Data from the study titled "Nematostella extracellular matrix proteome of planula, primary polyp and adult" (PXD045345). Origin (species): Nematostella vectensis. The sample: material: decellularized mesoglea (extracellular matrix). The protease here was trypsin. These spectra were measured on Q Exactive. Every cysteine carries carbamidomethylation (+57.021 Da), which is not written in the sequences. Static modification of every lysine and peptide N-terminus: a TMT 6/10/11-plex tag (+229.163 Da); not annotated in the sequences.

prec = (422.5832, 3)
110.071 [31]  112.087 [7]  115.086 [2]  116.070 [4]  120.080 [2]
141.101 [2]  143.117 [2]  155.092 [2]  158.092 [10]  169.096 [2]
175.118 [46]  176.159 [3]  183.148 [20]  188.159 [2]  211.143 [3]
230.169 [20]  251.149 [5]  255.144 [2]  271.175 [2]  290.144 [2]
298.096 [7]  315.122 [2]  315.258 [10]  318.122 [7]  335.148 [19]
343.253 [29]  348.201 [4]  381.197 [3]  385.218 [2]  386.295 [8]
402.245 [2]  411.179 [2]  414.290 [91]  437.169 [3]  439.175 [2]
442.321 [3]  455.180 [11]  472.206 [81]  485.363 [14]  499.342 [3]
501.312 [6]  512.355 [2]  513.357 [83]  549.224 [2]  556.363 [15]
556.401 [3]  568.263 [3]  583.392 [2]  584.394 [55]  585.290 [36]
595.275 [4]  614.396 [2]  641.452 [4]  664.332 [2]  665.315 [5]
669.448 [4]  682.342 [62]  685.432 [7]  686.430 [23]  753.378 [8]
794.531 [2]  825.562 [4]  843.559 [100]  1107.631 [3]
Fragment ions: 175.118 y1 | 335.148 y2 | 472.206 y3 | 585.290 y4 | 682.342 y5 | 753.378 y6 | 343.253 b1 | 414.290 b2 | 513.357 b3 | 584.394 b4 | 794.531 b6 | 158.092 y1-17 | 318.122 y2-17 | 455.180 y3-17 | 568.263 y4-17 | 665.315 y5-17 | 315.258 a1 | 386.295 a2 | 485.363 a3 | 556.401 a4 | 141.101 internal-AP-28 | 169.096 internal-AP | 183.148 internal-PL-28 | 211.143 internal-PL | 251.149 internal-LH | 298.096 internal-HC | 348.201 internal-PLH | 411.179 internal-LHC | 110.071 imm(H) | 112.087 imm(R-17) | 230.169 intact tag
Likeliest peptide: LAVAPLHCR 99%
Modified residues: only the fixed ones; Elemental formula: C53[13C]4H97N16[15N]O13S; Monoisotopic mass: 1264.7277 Da; Error: +0.1 ppm; Explained intensity: 75%; Bonds covered: 8 of 8; Neutral mass: 1264.728 Da